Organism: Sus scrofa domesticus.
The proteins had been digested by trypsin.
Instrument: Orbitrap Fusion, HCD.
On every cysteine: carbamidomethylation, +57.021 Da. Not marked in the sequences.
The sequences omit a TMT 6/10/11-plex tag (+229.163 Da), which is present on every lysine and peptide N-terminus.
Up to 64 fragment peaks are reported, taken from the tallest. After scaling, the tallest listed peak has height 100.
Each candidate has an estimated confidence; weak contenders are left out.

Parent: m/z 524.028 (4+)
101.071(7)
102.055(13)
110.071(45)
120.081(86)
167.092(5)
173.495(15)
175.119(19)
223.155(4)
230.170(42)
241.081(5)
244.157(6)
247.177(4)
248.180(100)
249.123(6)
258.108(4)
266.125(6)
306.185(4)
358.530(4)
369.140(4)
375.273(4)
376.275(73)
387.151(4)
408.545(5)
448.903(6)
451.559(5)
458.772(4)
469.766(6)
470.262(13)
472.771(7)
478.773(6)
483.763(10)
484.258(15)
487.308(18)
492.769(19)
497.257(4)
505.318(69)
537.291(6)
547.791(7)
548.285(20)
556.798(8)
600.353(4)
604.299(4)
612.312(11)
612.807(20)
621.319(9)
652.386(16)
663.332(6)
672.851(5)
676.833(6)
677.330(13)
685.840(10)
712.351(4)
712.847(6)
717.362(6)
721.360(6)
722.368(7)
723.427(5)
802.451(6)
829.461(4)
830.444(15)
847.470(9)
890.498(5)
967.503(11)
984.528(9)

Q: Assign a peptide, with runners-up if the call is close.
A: QSTSTLHQEEAFEK (confident, 99%)

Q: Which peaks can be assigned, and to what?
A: 101.071 [imm Q], 102.055 [imm E], 110.071 [imm H], 120.081 [imm F], 230.170 [intact tag], 244.157 [y2-H2O²⁺], 258.108 [internal-QE], 266.125 [internal-HQ], 369.140 [internal-QEE-H2O], 376.275 [y1], 387.151 [internal-QEE], 483.763 [b7-H2O²⁺], 484.258 [b7-NH3²⁺], 487.308 [y2-H2O], 492.769 [b7²⁺], 505.318 [y2], 547.791 [b8-H2O²⁺], 548.285 [b8-NH3²⁺], 556.798 [b8²⁺], 612.312 [b9-H2O²⁺], 612.807 [b9-NH3²⁺], 621.319 [b9²⁺], 652.386 [y3], 676.833 [b10-H2O²⁺], 677.330 [b10-NH3²⁺], 685.840 [b10²⁺], 712.351 [b11-H2O²⁺], 712.847 [b11-NH3²⁺], 717.362 [b5-NH3], 721.360 [b11²⁺], 722.368 [y10-NH3²⁺], 723.427 [y4], 829.461 [b6-H2O], 830.444 [b6-NH3], 847.470 [b6], 967.503 [b7-NH3], 984.528 [b7]

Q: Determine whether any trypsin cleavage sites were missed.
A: None present.

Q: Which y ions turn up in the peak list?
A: y1, y2, y3 and y4.

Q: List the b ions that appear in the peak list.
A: b6, b7, b8, b9, b10 and b11.

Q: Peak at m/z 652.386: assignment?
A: The peak at m/z 652.386 comes from y3, that is, the last 3 residues (FEK), charge 1+.